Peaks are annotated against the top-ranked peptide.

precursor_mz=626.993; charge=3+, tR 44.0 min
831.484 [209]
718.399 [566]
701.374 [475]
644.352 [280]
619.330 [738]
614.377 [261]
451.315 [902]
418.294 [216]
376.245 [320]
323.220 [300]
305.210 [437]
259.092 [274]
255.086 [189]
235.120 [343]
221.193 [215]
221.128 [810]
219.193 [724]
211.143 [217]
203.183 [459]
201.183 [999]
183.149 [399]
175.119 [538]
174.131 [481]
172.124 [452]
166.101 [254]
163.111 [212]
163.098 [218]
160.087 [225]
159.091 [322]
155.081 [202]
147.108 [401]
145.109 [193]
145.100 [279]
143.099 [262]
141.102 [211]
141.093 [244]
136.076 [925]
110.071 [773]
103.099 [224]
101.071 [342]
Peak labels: 110.071 [Imm-H], 175.119 [y(1)], 221.128 [a(2)], 644.352 [y(5)], 701.374 [y(6)]
Assignment: TFSIPHGGGGPGLGPIC(cam)VR
Assignment confidence: 0.60
Also possible: other (0.40)
Measured neutral mass: 1877.957 Da

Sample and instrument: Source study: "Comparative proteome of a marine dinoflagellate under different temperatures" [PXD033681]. Sample organism: Prorocentrum donghaiense. Sample conditions: material: cells; medium: K medium in filtered seawater (30 psu); itraq mix: 19, 22, 25 and 28 °C, two biological replicates each. Protein cleavage by trypsin. Instrument: Q Exactive, HCD.